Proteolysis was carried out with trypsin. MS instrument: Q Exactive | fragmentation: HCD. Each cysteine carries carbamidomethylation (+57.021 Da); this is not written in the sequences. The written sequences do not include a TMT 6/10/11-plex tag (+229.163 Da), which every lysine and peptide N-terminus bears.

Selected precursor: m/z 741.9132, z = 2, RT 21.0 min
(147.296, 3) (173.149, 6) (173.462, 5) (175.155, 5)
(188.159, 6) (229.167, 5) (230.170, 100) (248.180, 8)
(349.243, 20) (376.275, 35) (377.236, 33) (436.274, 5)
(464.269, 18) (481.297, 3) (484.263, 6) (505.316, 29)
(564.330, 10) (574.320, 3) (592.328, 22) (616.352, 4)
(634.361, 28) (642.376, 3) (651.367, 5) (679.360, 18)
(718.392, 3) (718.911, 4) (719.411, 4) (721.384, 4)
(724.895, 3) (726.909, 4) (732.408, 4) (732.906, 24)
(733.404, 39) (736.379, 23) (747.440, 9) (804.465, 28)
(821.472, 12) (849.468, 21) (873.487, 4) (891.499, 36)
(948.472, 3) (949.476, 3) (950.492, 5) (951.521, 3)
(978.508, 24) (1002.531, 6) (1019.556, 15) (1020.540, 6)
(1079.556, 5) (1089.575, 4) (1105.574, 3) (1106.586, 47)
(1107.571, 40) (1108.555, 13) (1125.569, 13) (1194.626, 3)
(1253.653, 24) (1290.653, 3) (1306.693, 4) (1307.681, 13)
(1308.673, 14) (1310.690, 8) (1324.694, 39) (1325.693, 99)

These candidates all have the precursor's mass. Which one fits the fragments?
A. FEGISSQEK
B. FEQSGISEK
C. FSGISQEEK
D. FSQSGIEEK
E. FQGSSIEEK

The answer is FSQSGIEEK, option D. Matching b and y ions: 6 for A, 7 for B, 10 for C, 15 for D and 10 for E.

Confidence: almost certain, 99%
Assigned peaks: 376.28 y1+ | 505.32 y2+ | 634.36 y3+ | 747.44 y4+ | 804.47 y5+ | 891.50 y6+ | 1019.56 y7+ | 1106.59 y8+ | 377.24 b1+ | 464.27 b2+ | 592.33 b3+ | 679.36 b4+ | 736.38 b5+ | 849.47 b6+ | 978.51 b7+ | 616.35 y3-H2O+ | 873.49 y6-H2O+ | 1002.53 y7-NH3+ | 574.32 b3-H2O+ | 349.24 a1+ | 436.27 a2+ | 564.33 a3+ | 651.37 a4+ | 821.47 a6+ | 732.91 prec-H2O++ | 733.40 prec-NH3++ | 230.17 intact tag